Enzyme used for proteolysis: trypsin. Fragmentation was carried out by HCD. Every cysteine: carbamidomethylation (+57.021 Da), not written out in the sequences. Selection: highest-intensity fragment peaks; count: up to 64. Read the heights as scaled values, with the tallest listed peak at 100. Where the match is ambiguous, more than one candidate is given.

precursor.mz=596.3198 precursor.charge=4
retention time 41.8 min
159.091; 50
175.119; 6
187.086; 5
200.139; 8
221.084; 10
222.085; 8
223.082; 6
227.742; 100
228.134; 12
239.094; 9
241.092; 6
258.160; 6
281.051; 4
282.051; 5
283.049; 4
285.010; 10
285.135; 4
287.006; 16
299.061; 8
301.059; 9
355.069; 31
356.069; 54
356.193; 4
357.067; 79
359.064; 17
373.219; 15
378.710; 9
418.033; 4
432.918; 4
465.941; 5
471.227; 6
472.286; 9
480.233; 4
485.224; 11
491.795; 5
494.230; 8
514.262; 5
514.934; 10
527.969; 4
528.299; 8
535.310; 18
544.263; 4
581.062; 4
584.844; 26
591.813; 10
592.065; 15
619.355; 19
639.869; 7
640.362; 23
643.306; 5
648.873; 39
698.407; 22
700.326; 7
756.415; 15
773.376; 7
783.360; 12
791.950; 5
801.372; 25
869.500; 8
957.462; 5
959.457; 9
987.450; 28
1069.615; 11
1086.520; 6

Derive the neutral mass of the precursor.
Mass (neutral) 2381.250 Da, computed as (m/z − 1.00728) × 4.

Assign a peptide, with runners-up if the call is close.
LREDEGTWVQVSLLHFVPTR (firm)

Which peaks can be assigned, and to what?
imm(W) 159.091, y(11)++ 648.873, b(8) 987.450, y(10)++ 584.844, b(7) 801.372, y(11)-NH3++ 640.362, y(12)++ 698.407, y(5) 619.355, y(9)++ 535.310, y(6) 756.415, precursor-NH3++++ 592.065, y(3) 373.219, b(7)-H2O 783.360, y(4)-NH3++ 228.134, b(8)-H2O++ 485.224, y(9) 1069.615, precursor-H2O++++ 591.813, y(4) 472.286, y(6)++ 378.710, a(8) 959.457, b(8)++ 494.230, y(7) 869.500, y(11)-H2O++ 639.869, b(6) 700.326, a(7) 773.376, y(1) 175.119, b(9) 1086.520, b(4) 514.262, y(12)+++ 465.941, y(8)++ 491.795, b(5) 643.306, y(13)+++ 527.969, internal HF 285.135, y(3)-NH3 356.193, y(11)+++ 432.918

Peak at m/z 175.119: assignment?
Peak at m/z 175.119, assigned y(1): the last residue (R), charge 1+.